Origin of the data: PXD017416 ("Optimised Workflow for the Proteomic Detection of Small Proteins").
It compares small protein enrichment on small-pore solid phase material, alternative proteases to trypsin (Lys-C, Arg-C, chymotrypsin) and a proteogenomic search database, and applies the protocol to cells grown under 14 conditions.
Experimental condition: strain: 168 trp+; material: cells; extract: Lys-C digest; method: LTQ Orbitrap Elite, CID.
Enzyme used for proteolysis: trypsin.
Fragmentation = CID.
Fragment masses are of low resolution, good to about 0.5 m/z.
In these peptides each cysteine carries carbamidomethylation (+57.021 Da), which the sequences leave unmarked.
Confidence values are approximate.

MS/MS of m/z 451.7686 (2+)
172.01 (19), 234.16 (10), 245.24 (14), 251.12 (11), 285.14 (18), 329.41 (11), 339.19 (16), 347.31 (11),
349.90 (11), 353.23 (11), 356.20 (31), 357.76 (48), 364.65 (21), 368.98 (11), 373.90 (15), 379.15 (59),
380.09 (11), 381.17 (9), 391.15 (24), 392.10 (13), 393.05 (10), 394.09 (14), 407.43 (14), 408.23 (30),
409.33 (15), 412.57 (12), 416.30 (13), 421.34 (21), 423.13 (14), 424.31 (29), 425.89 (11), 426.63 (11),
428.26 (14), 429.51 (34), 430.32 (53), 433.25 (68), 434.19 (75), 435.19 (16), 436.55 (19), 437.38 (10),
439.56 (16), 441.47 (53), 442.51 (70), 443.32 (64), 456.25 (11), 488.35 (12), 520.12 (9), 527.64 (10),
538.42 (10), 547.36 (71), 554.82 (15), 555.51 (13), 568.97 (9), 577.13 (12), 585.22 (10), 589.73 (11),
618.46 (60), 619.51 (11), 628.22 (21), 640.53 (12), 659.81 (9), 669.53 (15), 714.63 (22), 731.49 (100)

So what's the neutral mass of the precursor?
901.523 Da [(m/z − 1.00728) × 2].

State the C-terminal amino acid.
The residue is lysine (K).

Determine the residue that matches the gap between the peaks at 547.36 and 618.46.
The gap amounts to 71.10; the matching residue is alanine (A) at residue mass 71.04.

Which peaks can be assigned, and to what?
234.16 (y2); 347.31 (y3); 547.36 (y5); 618.46 (y6); 731.49 (y7); 172.01 (b1); 285.14 (b2); 356.20 (b3); 339.19 (b3-NH3); 442.51 (prec-H2O^2); 619.51 (y6 13C)

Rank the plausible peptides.
[Carbamyl]-QLASLLSK, probability 0.90

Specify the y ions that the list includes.
y2, y3, y5, y6 and y7.